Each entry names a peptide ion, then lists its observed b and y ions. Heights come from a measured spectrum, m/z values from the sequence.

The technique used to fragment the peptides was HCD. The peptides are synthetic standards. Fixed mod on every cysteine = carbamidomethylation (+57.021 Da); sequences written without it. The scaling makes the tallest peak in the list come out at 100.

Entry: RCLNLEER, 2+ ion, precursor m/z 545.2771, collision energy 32
(304.1616, 100) y2+
(175.1190, 57) y1+
(786.3927, 47) b6+
(915.4353, 17) b7+
(933.4459, 15) y7+
(657.3501, 11) b5+
(544.2661, 10) b4+
(773.4152, 7) y6+
(660.3311, 4) y5+
(317.1390, 3) b2+
(430.2231, 3) b3+
(272.6367, 2) b4++
(329.1787, 2) b5++
(433.2041, 2) y3+

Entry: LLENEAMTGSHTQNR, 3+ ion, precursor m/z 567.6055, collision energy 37
(900.4282, 100) y8+
(799.3806, 78) y7+
(1031.4688, 58) y9+
(518.2681, 40) y4+
(227.1754, 39) b2+
(1102.5059, 35) y10+
(450.7177, 34) y8++
(655.3270, 30) y5+
(516.2380, 24) y9++
(742.3591, 23) y6+
(551.7565, 22) y10++
(400.1939, 17) y7++
(417.2205, 17) y3+
(175.1190, 14) y1+
(289.1619, 11) y2+
(328.1672, 10) y5++
(1231.5485, 10) y11+
(616.2778, 8) y11++
(737.8206, 8) y13++
(371.6832, 6) y6++
(673.2993, 6) y12++
(356.2180, 3) b3+
(1345.5913, 2) y12+
(599.3035, 1) b5+

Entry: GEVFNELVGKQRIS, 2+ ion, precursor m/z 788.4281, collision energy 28
(688.4100, 100) y6+
(787.4785, 56) y7+
(286.1397, 47) b3+
(645.8619, 47) y11++
(679.3647, 36) b12++
(695.3961, 35) y12++
(900.5625, 32) y8+
(503.2936, 29) y4+
(187.0713, 28) b2+
(1143.6481, 27) y10+
(735.9068, 25) b13++
(1029.6051, 19) y9+
(572.3276, 17) y10++
(1290.7164, 16) y11+
(375.2350, 15) y3+
(676.2937, 13) b6+
(631.3886, 12) y5+
(433.2082, 7) b4+
(888.4462, 7) b8+
(515.3062, 4) y9++
(547.2511, 4) b5+
(759.9174, 3) y13++
(450.7849, 2) y8++
(1201.6212, 2) b11+
(1389.7849, 2) y12+
(945.4677, 1) b9+
(1073.5626, 1) b10+

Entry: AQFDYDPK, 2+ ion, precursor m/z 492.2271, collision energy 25
(784.3512, 100) y6+
(244.1656, 76) y2+
(200.1030, 59) b2+
(637.2828, 16) y5+
(522.2559, 10) y4+
(740.2886, 6) b6+
(347.1714, 5) b3+
(456.7085, 4) y7++
(359.1925, 3) y3+
(147.1128, 2) y1+
(462.1983, 2) b4+
(625.2617, 1) b5+

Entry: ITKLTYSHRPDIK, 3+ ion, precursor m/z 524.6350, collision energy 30
(656.8541, 100) b11++
(679.3830, 91) y11++
(260.1969, 86) y2+
(615.3355, 84) y10++
(729.9068, 76) y12++
(147.1128, 47) y1+
(558.7935, 31) y9++
(215.1390, 23) b2+
(508.2696, 10) y8++
(456.3181, 9) b4+
(713.3961, 9) b12++
(472.2766, 8) y4+
(1116.5796, 7) y9+
(343.2340, 6) b3+
(852.4686, 6) y7+
(765.4366, 5) y6+
(1015.5320, 4) y8+
(628.3777, 3) y5+

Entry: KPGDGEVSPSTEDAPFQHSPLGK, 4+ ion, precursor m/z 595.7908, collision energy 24
(537.5985, 100) y15+++
(770.3679, 64) b8+
(805.8941, 64) y15++
(683.3359, 33) b7+
(713.8517, 28) y13++
(541.2931, 21) y10++
(566.6092, 20) y16+++
(598.8066, 20) y11++
(757.3677, 20) y14++
(385.6876, 18) b8++
(584.2675, 18) b6+
(663.3279, 15) y12++
(849.4101, 10) y16++
(505.7745, 9) y9++
(414.2711, 4) y4+
(434.2140, 4) b9++
(954.4527, 4) b10+
(1010.5418, 4) y9+
(147.1128, 3) y1+
(342.1716, 3) b7++
(501.3031, 3) y5+
(638.3621, 3) y6+
(204.1343, 2) y2+
(292.6374, 2) b6++
(476.2369, 2) y13+++
(477.7300, 2) b10++
(650.2886, 2) b13++
(1081.5789, 2) y10+
(226.1550, 1) b2+
(455.2249, 1) b5+